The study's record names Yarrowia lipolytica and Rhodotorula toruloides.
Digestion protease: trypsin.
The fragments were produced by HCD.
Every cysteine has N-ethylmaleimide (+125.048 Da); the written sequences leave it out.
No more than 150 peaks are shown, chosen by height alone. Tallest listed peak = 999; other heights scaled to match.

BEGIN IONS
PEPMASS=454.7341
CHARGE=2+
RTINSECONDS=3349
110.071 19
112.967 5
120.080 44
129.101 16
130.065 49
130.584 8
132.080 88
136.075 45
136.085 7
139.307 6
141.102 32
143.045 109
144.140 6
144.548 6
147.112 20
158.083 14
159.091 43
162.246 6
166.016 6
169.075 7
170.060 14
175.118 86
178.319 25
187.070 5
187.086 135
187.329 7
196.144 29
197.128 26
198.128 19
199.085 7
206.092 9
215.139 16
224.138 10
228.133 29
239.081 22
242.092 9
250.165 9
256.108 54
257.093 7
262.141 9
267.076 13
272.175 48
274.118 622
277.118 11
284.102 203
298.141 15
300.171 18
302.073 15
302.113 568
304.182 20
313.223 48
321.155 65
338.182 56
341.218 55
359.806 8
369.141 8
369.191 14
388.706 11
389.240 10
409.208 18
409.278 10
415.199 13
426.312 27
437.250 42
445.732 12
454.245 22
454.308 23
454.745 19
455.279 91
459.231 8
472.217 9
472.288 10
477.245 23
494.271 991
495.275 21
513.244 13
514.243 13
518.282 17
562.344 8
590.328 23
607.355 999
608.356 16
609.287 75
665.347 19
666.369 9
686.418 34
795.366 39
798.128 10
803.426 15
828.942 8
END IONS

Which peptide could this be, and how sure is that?
DWIGVYR (confidence 99%)

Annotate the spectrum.
175.118 y1 | 338.182 y2 | 437.250 y3 | 494.271 y4 | 607.355 y5 | 304.182 y5^2 | 302.113 b2 | 415.199 b3 | 472.217 b4 | 321.155 y2-NH3 | 477.245 y4-NH3 | 590.328 y5-NH3 | 388.706 y6-NH3^2 | 284.102 b2-H2O | 274.118 a2 | 445.732 prec-H2O^2 | 272.175 internal WI-CO | 300.171 internal WI | 136.075 immonium Y | 159.091 immonium W | 495.275 y4 M+1 | 608.356 y5 M+1

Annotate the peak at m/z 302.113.
The ion b2 gives the peak at m/z 302.113; it corresponds to the first 2 residues (DW), charge 1+.

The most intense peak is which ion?
Ion: y5. m/z: 607.355. Corresponds to the last 5 residues (IGVYR), charge 1+.

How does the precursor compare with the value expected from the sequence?
The computed m/z is 454.7349; the error is therefore -1.7 ppm.

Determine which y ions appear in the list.
y1, y2, y3, y4 and y5.